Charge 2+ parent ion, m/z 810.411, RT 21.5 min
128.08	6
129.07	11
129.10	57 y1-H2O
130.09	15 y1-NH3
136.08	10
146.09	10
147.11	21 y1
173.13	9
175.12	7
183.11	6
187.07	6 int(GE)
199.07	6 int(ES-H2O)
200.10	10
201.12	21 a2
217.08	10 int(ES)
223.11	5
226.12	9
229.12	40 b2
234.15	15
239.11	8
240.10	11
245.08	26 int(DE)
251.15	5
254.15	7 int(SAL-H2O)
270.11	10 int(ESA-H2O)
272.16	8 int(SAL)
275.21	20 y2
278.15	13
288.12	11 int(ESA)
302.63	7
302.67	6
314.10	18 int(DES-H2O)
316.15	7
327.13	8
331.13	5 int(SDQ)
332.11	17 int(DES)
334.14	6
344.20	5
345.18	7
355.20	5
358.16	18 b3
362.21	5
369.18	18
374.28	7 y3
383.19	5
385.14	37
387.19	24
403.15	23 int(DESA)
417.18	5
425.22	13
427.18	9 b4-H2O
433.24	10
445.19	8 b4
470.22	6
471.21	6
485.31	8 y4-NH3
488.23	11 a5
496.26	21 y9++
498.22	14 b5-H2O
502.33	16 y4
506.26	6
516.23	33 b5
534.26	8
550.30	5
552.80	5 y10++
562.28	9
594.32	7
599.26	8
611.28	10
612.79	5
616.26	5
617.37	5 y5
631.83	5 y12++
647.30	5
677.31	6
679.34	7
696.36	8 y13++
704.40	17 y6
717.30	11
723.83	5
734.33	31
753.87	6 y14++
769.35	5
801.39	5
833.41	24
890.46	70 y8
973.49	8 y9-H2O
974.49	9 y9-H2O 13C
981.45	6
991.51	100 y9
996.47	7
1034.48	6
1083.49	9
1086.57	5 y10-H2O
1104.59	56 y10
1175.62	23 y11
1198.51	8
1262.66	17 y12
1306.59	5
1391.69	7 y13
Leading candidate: IDESALTGESDQVKK, 0.99
PTMs: none; Intensity explained: 61%; Bond coverage: 13 of 14; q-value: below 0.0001; Taxon: Echinococcus multilocularis; Order taken from the database: G8-E9

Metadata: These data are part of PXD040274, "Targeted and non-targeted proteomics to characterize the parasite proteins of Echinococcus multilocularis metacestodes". The sample was sourced from Echinococcus multilocularis. Sample details: material: metacestode vesicle tissue; method: nanoLC C18, Q Exactive, data-dependent label-free. Digestion of the proteins employed trypsin. Fragmentation technique: HCD.